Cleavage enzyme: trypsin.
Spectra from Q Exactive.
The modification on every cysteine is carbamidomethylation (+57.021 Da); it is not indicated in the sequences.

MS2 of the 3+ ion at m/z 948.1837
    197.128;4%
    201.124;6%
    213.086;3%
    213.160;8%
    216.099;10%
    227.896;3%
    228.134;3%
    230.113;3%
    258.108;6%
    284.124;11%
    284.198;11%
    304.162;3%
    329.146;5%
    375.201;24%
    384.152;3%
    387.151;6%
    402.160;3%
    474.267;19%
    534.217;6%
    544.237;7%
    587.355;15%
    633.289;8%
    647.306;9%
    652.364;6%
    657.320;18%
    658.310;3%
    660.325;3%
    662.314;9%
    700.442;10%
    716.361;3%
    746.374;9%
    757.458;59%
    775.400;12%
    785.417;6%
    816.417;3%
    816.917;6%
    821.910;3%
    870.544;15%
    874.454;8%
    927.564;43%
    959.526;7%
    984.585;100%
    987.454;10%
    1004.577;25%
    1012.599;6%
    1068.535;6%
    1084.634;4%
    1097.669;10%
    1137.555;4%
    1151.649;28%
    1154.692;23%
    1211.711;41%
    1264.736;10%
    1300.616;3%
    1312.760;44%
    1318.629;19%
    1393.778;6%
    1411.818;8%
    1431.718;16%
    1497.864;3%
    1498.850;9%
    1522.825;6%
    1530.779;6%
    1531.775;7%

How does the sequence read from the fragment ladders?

From precursor m/z 948.1837 and charge 3+, the neutral mass comes to 2841.529 Da.

With water plus a proton (19.018) as the starting point, the y ladder from the C-terminus reads:
y2 304.162: +285.144 = tentatively E + R, or V + W, order unknown
y3 375.201: +71.039 = A
y4 474.267: +99.066 = V
y5 587.355: +113.088 = L/I
y6 700.442: +113.087 = L/I
y7 757.458: +57.016 = G
y8 870.544: +113.086 = L/I
y9 927.564: +57.020 = G
y10 984.585: +57.021 = G
y11 1097.669: +113.084 = L/I
y12 1154.692: +57.023 = G
y13 1211.711: +57.019 = G
y14 1312.760: +101.049 = T
y15 1411.818: +99.058 = V
Subtracting the last y ion from MH+: 1430.72 = residues left unassigned

b ions, from the N-terminus, starting at a proton (1.007):
b(n) 216.099: +215.092 = tentatively N + T, or Q + S, order unknown
b(n) 402.160: +186.061 = tentatively W, or A + D, or E + G, order unknown
b(n) 544.237: +142.077 = tentatively A + A
b(n) 657.320: +113.083 = L/I
b(n) 785.417: +128.097 = K
b(n) 1068.535: +283.118 = tentatively P + W, order unknown
b(n) 1318.629: +250.094 = tentatively S + Y, order unknown
b(n) 1431.718: +113.089 = L/I
b(n) 1530.779: +99.061 = V

Together the steps give {215.092}{186.061}{142.077}LK{283.118}{250.094}LVTGGLGGLGLLVA{285.144}, with each open stretch written as its mass. Read L as L or I.

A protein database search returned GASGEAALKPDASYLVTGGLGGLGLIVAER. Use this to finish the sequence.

The gap of 215.092 is GAS, calculated 215.091.
The gap of 186.061 is GE, calculated 186.064.
The gap of 142.077 is AA, calculated 142.074.
The gap of 283.118 is PDA, calculated 283.117.
The gap of 250.094 is SY, calculated 250.095.
The gap of 285.144 is ER, calculated 285.144.
Whole peptide: calculated 2841.524 Da, measured 2841.529.

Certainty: 99%
Peak labels: 304.16 -> y2, 375.20 -> y3, 474.27 -> y4, 587.36 -> y5, 700.44 -> y6, 757.46 -> y7, 870.54 -> y8, 927.56 -> y9, 984.59 -> y10, 1097.67 -> y11, 1154.69 -> y12, 1211.71 -> y13, 1312.76 -> y14, 1411.82 -> y15, 216.10 -> b3, 402.16 -> b5, 544.24 -> b7, 657.32 -> b8, 785.42 -> b9, 1068.54 -> b12, 1318.63 -> b14, 1431.72 -> b15, 716.36 -> b15^2, 1530.78 -> b16, 816.42 -> b17^2, 384.15 -> b5-H2O, 1137.56 -> b13-H2O, 1300.62 -> b14-H2O, 201.12 -> int(VT), 213.09 -> int(PD), 213.16 -> int(LV), 228.13 -> int(GGL), 258.11 -> int(GEA), 284.12 -> int(PDA), 284.20 -> int(LGL), 329.15 -> int(GEAA), 534.22 -> int(PDASY), 647.31 -> int(PDASYL), 816.92 -> b17^2+i, 1531.78 -> b16+i
Another precursor seems to contribute: VFQEEIFGPVVSVATFK, charge 2, m/z 949.01; its peaks: 633.29 -> b5, 652.36 -> y6, 746.37 -> b6, 1004.58 -> y10, 1151.65 -> y11, 1264.74 -> y12, 1393.78 -> y13, 1522.83 -> y14